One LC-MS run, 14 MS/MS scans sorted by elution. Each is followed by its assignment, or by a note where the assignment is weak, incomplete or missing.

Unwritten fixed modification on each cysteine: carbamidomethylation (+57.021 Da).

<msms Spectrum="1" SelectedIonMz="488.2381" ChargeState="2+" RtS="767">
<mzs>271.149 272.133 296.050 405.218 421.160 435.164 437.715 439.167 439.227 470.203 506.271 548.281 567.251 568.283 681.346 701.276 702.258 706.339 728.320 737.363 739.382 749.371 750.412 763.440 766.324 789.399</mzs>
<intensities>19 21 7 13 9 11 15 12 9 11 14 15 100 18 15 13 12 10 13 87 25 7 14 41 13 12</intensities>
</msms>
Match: THGLPYCK (confident, 99%)
Mass error: -2.8 ppm; Share of listed intensity explained: 23%
Assignments: y7^2 at 437.715, y3 at 470.203, b5 at 506.271, y6 at 737.363

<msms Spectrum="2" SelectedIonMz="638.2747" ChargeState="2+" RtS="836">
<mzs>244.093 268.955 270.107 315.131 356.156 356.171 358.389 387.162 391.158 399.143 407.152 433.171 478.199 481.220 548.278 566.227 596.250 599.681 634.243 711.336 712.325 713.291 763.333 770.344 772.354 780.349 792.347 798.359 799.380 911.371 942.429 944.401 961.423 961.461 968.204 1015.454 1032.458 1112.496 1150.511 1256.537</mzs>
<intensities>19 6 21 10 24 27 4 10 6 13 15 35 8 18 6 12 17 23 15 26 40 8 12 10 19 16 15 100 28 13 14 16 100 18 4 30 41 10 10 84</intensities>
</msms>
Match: GADAYSYNTGEK (fairly confident, 90%)
Mass error: -5.2 ppm; Share of listed intensity explained: 46%
Assignments: b3 at 244.093, b4 at 315.131, y6^2 at 356.171, b5 at 478.199, y8^2 at 481.220, y5 at 548.278, y6 at 711.336, y7-18 at 780.349, y7 at 798.359, y8-17 at 944.401, y8 at 961.423, y9-17 at 1015.454, y9 at 1032.458

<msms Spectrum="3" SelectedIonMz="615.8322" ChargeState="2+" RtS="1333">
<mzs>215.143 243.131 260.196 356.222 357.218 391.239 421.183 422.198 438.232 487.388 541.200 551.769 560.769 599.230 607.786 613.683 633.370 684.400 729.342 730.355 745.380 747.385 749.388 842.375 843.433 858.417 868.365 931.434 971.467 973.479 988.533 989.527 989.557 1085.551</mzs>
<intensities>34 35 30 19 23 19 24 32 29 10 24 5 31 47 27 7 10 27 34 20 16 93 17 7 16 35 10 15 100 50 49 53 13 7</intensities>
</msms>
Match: IEIQDEKDIK (fairly confident, 90%)
Mass error: -0.4 ppm; Share of listed intensity explained: 48%
Assignments: a2 at 215.143, b2 at 243.131, y2 at 260.196, b3 at 356.222, y3-18 at 357.218, y7^2 at 438.232, y6-17 at 730.355, y6 at 747.385, y7-17 at 858.417, b8 at 971.467, y8 at 988.533

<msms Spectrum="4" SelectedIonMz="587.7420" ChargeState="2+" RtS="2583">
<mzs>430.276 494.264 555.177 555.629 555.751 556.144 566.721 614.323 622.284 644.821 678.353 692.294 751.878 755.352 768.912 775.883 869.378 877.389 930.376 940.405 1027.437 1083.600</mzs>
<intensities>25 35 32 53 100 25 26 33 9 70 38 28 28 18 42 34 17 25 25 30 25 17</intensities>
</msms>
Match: M[+15.9949]SADMESIM[+15.9949]K (leaning, 80%); or M[+15.9949]SADM[+15.9949]ESIMK (doubtful, 10%)
Assignments for the leading candidate: y4 at 494.264, y7 at 869.378, y8 at 940.405, y9 at 1027.437

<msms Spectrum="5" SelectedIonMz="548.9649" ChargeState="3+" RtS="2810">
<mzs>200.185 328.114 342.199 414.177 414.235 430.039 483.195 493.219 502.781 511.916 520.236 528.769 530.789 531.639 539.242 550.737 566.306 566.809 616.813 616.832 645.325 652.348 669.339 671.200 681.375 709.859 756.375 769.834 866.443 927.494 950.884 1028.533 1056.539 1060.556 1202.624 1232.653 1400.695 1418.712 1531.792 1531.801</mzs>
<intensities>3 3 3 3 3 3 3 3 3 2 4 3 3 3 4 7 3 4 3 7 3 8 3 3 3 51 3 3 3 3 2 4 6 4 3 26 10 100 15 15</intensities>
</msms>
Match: IIDATAGRLELEESK (fairly confident, 90%)
Mass error: -0.1 ppm; Share of listed intensity explained: 68%
Assignments: b3 at 342.199, y9^2 at 530.789, y10^2 at 566.306, y11^2 at 616.832, y12^2 at 652.348, y13^2 at 709.859, y9 at 1060.556, y11 at 1232.653, y13-18 at 1400.695, y13 at 1418.712, y14 at 1531.792

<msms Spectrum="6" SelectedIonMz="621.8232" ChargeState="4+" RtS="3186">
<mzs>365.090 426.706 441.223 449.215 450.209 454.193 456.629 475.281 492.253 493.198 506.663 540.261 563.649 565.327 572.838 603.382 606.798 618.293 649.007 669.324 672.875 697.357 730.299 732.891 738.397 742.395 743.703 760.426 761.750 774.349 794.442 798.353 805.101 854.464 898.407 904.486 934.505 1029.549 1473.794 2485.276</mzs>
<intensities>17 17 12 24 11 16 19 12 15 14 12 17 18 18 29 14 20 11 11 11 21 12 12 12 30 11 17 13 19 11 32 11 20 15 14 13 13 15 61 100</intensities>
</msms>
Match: AMSHIQETIEEAKLTAQQEAKK (fairly confident, 90%)
Mass error: -2.1 ppm; Share of listed intensity explained: 23%
Assignments: y4 at 475.281, b5 at 540.261, y10^2 at 572.838, y17^3 at 649.007, y12^2 at 672.875, b8 at 898.407, y18^2 at 1029.549, y13 at 1473.794

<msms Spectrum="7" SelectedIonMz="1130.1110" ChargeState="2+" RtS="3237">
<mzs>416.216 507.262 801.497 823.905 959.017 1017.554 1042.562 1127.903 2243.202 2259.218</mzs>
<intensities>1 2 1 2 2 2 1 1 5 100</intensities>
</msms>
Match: ATVATDKQNITVSENNLLISK (tentative, 60%); or other (tentative, 40%)
Assignments: y7 at 801.497, y17^2 at 959.017, y9 at 1017.554, b10 at 1042.562, parent at 2259.218

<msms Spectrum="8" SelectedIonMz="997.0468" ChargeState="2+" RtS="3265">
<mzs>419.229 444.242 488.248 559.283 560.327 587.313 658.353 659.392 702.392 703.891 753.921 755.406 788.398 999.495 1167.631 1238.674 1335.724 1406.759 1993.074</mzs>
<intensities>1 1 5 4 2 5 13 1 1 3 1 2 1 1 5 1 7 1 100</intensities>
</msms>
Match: VPAGYVAPAPIVAQSQPAEK (fairly confident, 90%)
Mass error: +5.5 ppm; Share of listed intensity explained: 93%
Assignments: y4 at 444.242, b5 at 488.248, internal-PAGYVA at 559.283, b6 at 587.313, b7 at 658.353, b8 at 755.406, y11 at 1167.631, y12 at 1238.674, y13 at 1335.724, y14 at 1406.759, parent at 1993.074

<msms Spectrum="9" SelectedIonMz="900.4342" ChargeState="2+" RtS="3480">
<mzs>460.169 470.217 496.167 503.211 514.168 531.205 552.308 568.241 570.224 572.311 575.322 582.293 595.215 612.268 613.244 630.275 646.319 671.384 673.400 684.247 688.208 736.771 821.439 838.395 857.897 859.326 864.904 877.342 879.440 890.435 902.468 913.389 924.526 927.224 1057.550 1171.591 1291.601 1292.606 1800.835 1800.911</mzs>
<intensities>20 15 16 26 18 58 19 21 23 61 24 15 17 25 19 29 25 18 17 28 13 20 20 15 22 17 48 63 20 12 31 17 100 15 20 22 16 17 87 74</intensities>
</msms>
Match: DNTEAVDMPGVVPSNVR (fairly confident, 90%)
Mass error: +1.0 ppm; Share of listed intensity explained: 31%
Assignments: b4 at 460.169, a5 at 503.211, b5 at 531.205, y5 at 572.311, b6-18 at 612.268, b6-17 at 613.244, b6 at 630.275, y6 at 671.384, y9 at 924.526

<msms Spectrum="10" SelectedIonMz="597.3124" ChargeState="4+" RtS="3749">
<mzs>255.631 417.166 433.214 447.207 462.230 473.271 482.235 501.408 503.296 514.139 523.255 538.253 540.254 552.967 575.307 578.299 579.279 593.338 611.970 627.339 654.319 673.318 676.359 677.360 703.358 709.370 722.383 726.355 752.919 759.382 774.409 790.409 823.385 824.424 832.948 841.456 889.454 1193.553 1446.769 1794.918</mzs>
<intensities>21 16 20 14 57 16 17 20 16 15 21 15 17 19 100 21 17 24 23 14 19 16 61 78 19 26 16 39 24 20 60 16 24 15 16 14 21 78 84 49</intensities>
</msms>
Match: NKNSIISLHPDINTYTISEAR (tentative, 45%); or NKNSILSLHPDINTYTISEAR (tentative, 45%)
Assignments for the leading candidate: y4 at 462.230, y5 at 575.307, y6 at 676.359, y18^3 at 677.360, b14^2 at 774.409, b13 at 1446.769, b16-17 at 1794.918

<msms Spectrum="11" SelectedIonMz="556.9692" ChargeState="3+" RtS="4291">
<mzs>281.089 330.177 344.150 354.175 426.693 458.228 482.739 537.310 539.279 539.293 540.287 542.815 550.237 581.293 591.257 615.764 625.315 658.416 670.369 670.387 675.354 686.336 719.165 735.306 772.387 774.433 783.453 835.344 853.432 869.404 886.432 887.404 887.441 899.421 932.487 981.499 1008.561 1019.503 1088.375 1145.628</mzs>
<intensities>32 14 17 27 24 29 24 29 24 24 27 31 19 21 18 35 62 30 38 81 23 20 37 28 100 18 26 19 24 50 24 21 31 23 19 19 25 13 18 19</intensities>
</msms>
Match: VKDDIVINFSLYKD (fairly confident, 90%)
Mass error: +5.2 ppm; Share of listed intensity explained: 30%
Assignments: b4 at 458.228, y5 at 625.315, b6 at 670.369, y6 at 772.387, b7 at 783.453, y7-17 at 869.404, y7 at 886.432, y8-18 at 981.499

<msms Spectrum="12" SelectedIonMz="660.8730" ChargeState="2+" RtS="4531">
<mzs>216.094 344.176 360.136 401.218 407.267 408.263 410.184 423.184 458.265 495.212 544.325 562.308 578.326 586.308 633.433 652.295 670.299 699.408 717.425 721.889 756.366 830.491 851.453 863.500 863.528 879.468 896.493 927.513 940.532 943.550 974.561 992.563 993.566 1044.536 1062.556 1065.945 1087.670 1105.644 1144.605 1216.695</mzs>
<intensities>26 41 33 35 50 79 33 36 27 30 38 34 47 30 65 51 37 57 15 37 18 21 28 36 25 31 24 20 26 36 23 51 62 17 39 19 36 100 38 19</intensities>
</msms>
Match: SQLETELLFLK (confident, 99%)
Mass error: -1.7 ppm; Share of listed intensity explained: 35%
Assignments: b2 at 216.094, y3 at 407.267, y9-18^2 at 544.325, y5 at 633.433, b6-18 at 670.299, y7 at 863.528, y8-18 at 974.561, y8 at 992.563, y8 13C at 993.566, b9-17 at 1044.536, y9 at 1105.644, y10-17 at 1216.695

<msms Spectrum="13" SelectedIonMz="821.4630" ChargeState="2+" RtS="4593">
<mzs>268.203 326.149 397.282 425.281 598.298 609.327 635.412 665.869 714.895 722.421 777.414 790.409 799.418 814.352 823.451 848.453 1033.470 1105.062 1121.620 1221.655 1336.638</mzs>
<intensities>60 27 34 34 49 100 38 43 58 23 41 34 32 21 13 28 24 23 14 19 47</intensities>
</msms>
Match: ITPLPLTEASLEMVK (fairly confident, 90%)
Mass error: +3.4 ppm; Share of listed intensity explained: 38%
Assignments: a4 at 397.282, b4 at 425.281, y11^2 at 609.327, b6 at 635.412, y12^2 at 665.869, y7 at 777.414

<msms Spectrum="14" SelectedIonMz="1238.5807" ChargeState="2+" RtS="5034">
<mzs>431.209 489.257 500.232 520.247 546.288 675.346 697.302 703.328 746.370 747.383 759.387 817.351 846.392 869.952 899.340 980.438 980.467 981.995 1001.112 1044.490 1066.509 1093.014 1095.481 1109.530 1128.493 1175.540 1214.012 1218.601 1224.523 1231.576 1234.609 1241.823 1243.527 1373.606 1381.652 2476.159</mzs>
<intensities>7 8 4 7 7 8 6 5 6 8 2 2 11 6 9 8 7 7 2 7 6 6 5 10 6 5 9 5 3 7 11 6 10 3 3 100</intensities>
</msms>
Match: ETSLSPSDFMFPMFIAEGENVK (fairly confident, 90%)
Mass error: +5.3 ppm; Share of listed intensity explained: 14%
Assignments: b4 at 431.209, b5-18 at 500.232, y5 at 546.288, y7 at 746.370, b8 at 817.351, b10 at 1095.481, b11-18 at 1224.523, y11 at 1234.609

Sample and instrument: Sample organism: Flavobacterium johnsoniae. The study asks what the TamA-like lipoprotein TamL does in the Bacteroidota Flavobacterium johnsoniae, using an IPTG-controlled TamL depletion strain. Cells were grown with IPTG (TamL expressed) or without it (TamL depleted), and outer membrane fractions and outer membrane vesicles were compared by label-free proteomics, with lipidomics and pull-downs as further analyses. The sample: medium: CYE medium. Protease used: trypsin. Instrument used: timsTOF Pro.